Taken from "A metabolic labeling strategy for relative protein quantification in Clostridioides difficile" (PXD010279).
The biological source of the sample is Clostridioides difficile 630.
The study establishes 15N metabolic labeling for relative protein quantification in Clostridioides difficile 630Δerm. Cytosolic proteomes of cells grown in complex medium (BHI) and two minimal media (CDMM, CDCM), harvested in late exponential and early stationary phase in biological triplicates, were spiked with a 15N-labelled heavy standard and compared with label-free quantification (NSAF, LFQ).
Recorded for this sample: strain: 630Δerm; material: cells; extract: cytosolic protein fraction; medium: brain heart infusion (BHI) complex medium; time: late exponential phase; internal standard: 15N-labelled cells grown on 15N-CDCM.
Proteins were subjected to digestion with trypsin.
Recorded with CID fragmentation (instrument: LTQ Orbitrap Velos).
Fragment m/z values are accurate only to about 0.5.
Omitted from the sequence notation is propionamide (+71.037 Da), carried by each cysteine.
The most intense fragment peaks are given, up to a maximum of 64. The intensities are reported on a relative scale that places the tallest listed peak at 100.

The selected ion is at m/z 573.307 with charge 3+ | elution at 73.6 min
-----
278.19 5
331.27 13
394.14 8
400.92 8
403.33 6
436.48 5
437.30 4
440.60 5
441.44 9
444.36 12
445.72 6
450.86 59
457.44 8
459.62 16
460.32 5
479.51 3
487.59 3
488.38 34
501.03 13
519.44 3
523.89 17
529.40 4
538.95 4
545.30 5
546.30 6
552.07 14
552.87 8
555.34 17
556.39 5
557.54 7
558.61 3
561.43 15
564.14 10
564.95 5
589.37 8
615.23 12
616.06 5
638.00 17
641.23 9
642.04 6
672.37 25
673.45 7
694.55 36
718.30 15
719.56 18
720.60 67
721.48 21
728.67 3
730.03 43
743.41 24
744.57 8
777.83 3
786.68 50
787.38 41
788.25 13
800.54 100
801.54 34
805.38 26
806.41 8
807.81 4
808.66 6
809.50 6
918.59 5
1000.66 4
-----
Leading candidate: M[+15.9949]AQELESLGADIIAIK
Assignment confidence: 0.99
Modifications: oxidation on M1 | Chemical formula: C74H128N18O26S | Bonds covered: 11 of 15 | Protein match: Pyruvate carboxylase (pycA, Q18CA4) | Precursor neutral mass: 1716.899 Da | Order not fixed by the main ion series: M1-L5
Peak labels: 331.27 = y3+; 444.36 = y4+; 557.54 = y5+; 672.37 = y6+; 743.41 = y7+; 800.54 = y8+; 400.92 = y8++; 457.44 = y9++; 1000.66 = y10+; 501.03 = y10++; 589.37 = b5+; 718.30 = b6+; 805.38 = b7+; 459.62 = b8++; 488.38 = b9++; 523.89 = b10++; 638.00 = b12++; 694.55 = b13++; 730.03 = b14++; 786.68 = b15++; 787.38 = b7-H2O+; 450.86 = b8-H2O++; 558.61 = y5+ 13C; 673.45 = y6+ 13C; 744.57 = y7+ 13C; 788.25 = b7-H2O+ 13C; 801.54 = y8+ 13C; 806.41 = b7+ 13C